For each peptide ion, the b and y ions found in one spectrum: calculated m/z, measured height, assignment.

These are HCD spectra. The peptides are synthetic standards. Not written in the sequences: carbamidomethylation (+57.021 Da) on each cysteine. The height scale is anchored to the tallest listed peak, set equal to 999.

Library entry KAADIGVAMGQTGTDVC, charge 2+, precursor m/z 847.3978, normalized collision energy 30
179.048 999 y1
200.139 30 b2
271.176 40 b3
278.117 320 y2
386.203 170 b4
393.144 50 y3
457.742 20 b10++
494.192 20 y4
499.287 260 b5
521.771 20 b11++
551.213 50 y5
556.309 80 b6
572.295 140 b12++
651.330 30 b14++
652.261 140 y6
655.377 629 b7
708.843 100 b15++
726.414 350 b8
780.319 30 y7
837.341 90 y8
857.455 390 b9
914.476 90 b10
968.381 60 y9
1039.418 60 y10
1042.535 340 b11
1143.583 170 b12
1200.604 50 b13
1301.652 80 b14
1416.679 250 b15
1515.747 120 b16

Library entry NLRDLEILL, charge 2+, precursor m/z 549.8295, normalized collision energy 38
132.102 80 y1
228.134 10 b2
245.186 100 y2
384.235 20 b3
499.262 50 b4
612.346 60 b5
741.389 999 b6
854.473 330 b7
967.557 40 b8

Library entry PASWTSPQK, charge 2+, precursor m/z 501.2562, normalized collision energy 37
147.113 110 y1
169.097 460 b2
256.129 210 b3
275.171 90 y2
372.224 999 y3
442.208 10 b4
459.256 290 y4
560.304 230 y5
630.288 20 b6
746.383 130 y6
833.415 390 y7
904.452 290 y8

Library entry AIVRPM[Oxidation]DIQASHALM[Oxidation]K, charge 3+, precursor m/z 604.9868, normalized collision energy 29
147.113 440 y1
185.128 599 b2
284.197 60 b3
294.148 190 y2
308.168 150 y5++
351.684 190 y6++
387.202 140 y7++
400.210 250 b7++
407.232 220 y3
440.298 230 b4
451.232 140 y8++
456.752 250 b8++
478.269 290 y4
507.774 330 y9++
520.781 220 b9++
556.300 260 b10++
599.816 30 b11++
668.346 220 b12++
684.386 80 b6
687.331 80 y12++
702.360 599 y6
703.864 270 b13++
760.406 210 b14++
765.382 90 y13++
773.397 629 y7
799.413 999 b7
814.916 500 y14++
833.924 170 b15++
901.456 280 y8
912.497 420 b8
1040.556 130 b9
1111.593 50 b10
1198.625 70 b11

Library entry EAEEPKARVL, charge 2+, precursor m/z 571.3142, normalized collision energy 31
201.087 130 b2
330.130 160 b3
342.232 250 y6++
387.271 40 y3
458.309 80 y4
459.172 50 b4
471.274 80 y8++
505.767 90 b9++
506.793 150 y9++
586.404 50 y5
683.456 999 y6
812.499 180 y7
941.541 180 y8

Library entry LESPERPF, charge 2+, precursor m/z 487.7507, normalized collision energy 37
243.134 370 b2
263.139 180 y2
323.171 320 y5++
330.166 30 b3
419.240 180 y3
548.283 250 y4
645.336 599 y5
732.367 999 y6
861.410 240 y7

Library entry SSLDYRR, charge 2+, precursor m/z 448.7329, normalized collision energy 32
175.071 457 b2
175.119 999 y1
305.159 200 y4++
361.701 228 y5++
403.182 114 b4
405.217 428 y6++
494.283 200 y3
609.310 200 y4
722.347 228 b6

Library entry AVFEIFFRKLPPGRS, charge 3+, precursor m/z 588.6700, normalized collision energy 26
106.050 60 y1
171.113 210 b2
257.143 90 y5++
313.685 20 y6++
318.181 80 b3
416.225 50 y4
447.224 70 b4
455.783 20 y8++
513.278 400 y5
529.317 60 y9++
602.851 180 y10++
626.362 280 y6
659.393 250 y11++
723.914 280 y12++
797.449 999 y13++
854.445 80 b7
1138.641 20 b9
1251.725 20 b10

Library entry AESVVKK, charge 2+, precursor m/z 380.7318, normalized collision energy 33
147.113 328 y1
201.087 542 b2
275.208 728 y2
280.692 57 y5++
288.119 100 b3
345.213 29 y6++
374.276 442 y3
387.187 14 b4
473.345 157 y4
560.377 999 y5
689.419 214 y6

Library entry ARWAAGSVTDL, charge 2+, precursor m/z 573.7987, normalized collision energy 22
132.102 20 y1
228.146 40 b2
247.129 519 y2
348.177 420 y3
350.680 30 b7++
400.214 80 b8++
447.245 60 y4
450.738 210 b9++
485.262 190 b4
508.251 999 b10++
534.277 30 y5
556.299 270 b5
591.298 90 y6
613.320 60 b6
662.336 40 y7
700.353 240 b7
799.421 799 b8
900.469 659 b9
919.452 40 y9
1015.496 410 b10

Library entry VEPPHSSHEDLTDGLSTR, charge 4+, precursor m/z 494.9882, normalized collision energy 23
175.119 30 y1
182.103 60 y3++
229.118 440 b2
238.645 40 y4++
267.156 30 y5++
276.167 90 y2
324.669 30 y6++
363.199 999 y3
372.497 50 b10+++
375.193 30 y7++
410.191 50 b11+++
443.874 50 b12+++
476.283 90 y4
482.216 80 b13+++
500.728 180 b9++
501.223 150 b14+++
518.910 30 y14+++
533.304 250 y5
551.261 150 y15+++
558.241 90 b10++
583.611 919 y16+++
614.783 140 b11++
626.626 30 y17+++
648.331 270 y6
665.307 50 b12++
665.815 30 y12++
709.331 20 y13++
722.821 50 b13++
749.379 70 y7
751.331 440 b14++
807.873 20 b15++
826.387 10 y15++
862.463 10 y8
1000.448 10 b9

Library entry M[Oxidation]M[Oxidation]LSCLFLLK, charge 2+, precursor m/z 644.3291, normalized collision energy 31
147.113 320 y1
260.197 310 y2
295.078 519 b2
373.281 210 y3
408.162 130 b3
495.194 40 b4
520.349 180 y4
570.811 60 y9++
633.433 90 y5
655.225 40 b5
768.309 100 b6
793.464 250 y6
880.496 999 y7
915.377 110 b7
993.580 779 y8
1028.461 50 b8
1140.616 80 y9

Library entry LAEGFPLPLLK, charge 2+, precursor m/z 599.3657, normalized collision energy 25
147.113 40 y1
185.128 370 b2
260.197 20 y2
314.171 110 b3
340.739 100 y6++
371.193 60 b4
414.273 30 y7++
470.334 200 y4
507.305 50 y9++
518.261 140 b5
542.824 30 y10++
583.418 30 y5
680.471 999 y6
728.398 20 b7
827.539 100 y7
884.560 310 y8
1013.603 310 y9
1051.619 10 b10
1084.640 100 y10

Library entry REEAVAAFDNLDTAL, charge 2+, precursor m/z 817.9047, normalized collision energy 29
132.102 70 y1
203.139 200 y2
286.151 30 b2
304.187 100 y3
364.190 60 b7++
415.194 50 b3
419.214 50 y4
437.725 90 b8++
486.231 120 b4
495.238 80 b9++
532.298 30 y5
552.259 130 b10++
585.299 599 b5
608.801 549 b11++
656.336 599 b6
666.315 50 b12++
716.839 250 b13++
727.373 999 b7
874.442 509 b8
989.469 370 b9
1103.512 599 b10
1216.596 320 b11
1331.623 400 b12
1432.670 120 b13
1503.707 30 b14